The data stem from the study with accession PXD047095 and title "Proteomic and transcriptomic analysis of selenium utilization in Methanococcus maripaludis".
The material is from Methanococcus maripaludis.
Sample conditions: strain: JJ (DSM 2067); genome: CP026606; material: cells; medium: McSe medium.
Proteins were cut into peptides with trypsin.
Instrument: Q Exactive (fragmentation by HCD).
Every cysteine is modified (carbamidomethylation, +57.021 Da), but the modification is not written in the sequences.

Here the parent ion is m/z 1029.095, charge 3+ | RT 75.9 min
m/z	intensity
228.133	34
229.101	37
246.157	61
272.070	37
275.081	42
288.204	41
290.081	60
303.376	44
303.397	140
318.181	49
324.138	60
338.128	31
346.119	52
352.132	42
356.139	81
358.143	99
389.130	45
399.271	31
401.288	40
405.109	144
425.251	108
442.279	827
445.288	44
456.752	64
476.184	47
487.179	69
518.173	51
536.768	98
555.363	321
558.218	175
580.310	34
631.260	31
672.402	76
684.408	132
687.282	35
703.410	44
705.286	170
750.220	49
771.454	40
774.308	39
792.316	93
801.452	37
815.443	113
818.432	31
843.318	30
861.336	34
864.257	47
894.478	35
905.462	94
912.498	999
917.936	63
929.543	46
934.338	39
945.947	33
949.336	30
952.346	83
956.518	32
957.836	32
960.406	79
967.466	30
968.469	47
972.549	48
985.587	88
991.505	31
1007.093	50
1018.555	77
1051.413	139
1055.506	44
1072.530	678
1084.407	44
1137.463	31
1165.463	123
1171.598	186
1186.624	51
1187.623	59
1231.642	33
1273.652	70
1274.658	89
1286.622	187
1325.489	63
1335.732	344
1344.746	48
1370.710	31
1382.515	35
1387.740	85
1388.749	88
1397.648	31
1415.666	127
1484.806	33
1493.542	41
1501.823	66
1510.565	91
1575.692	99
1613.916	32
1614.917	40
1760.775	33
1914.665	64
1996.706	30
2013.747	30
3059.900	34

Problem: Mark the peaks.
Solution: 246.157 y2 +AR, 442.279 y4 +PV, 555.363 y5 +I, 684.408 y6 +E, 815.443 y7 +M, 912.498 y8 +P, 456.752 y8²⁺, 1072.530 y9 +C, 536.768 y9²⁺, 1171.598 y10 +V, 1286.622 y11 +D, 1415.666 y12 +E, 1575.692 y13 +C, 1760.775 y15 +GQ, 356.139 b3 +MSH, 487.179 b4 +M, 558.218 b5 +A, 705.286 b6 +F, 792.316 b7 +S, 952.346 b8 +C, 1051.413 b9 +V, 1165.463 b10 +N, 1325.489 b11 +C, 1382.515 b12 +G, 1510.565 b13 +Q, 1914.665 b16 +CED, 957.836 b16²⁺, 2013.747 b17 +V, 425.251 y4-NH3, 894.478 y8-H2O, 1055.506 y9-NH3, 1397.648 y12-H2O, 338.128 b3-H2O, 687.282 b6-H2O, 774.308 b7-H2O, 934.338 b8-H2O, 1493.542 b13-NH3, 949.336 b16-NH3²⁺, 1996.706 b17-NH3, 1137.463 a10, 229.101 internal PM, 272.070 internal CE-H2O, 275.081 internal NC, 290.081 internal CE, 346.119 internal CGQ, 358.143 internal PME, 389.130 internal CPM, 405.109 internal CED, 518.173 internal CPME

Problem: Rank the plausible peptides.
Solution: MSHMAFSCVNCGQCEDVCPMEIPVAR (confidence 99%)